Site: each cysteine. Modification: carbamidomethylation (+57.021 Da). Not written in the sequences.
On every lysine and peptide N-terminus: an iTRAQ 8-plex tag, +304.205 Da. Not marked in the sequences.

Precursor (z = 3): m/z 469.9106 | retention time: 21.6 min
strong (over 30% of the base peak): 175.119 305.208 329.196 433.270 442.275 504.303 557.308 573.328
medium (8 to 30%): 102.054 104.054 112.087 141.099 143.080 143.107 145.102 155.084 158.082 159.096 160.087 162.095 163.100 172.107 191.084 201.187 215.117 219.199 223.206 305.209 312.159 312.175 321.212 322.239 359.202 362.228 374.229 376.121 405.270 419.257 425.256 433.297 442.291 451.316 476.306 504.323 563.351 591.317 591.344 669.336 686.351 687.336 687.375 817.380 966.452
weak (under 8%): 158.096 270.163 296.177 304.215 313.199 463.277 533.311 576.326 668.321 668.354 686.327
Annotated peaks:
y1 +R 175.119
y3 +PG 329.196
y4 +I 442.275
y5 +D 557.308
y6 +E 686.351
y7 +M 817.380
b1 +Q 433.270
b2 +A 504.303
b3 +S 591.344
b6 +MED 966.452
y2-NH3 215.117
y4-NH3 425.256
b3-H2O 573.328
a1 405.270
a2 476.306
a3 563.351
imm E 102.054
imm M 104.054
imm R-NH3 112.087
Possible peptides:
* QASMEDIPGR | confident
PTMs: only the fixed ones
Precursor error: -2.2 ppm
Intensity explained: 49%
Bond coverage: 8 of 9
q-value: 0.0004
Residues whose order the peaks leave open: P8-G9

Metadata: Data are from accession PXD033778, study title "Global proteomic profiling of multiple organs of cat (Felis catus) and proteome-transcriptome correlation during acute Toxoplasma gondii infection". Organism: Felis catus. The sample: time: 7 days post-infection. The proteins underwent trypsin digestion. Acquisition was done on TripleTOF 5600.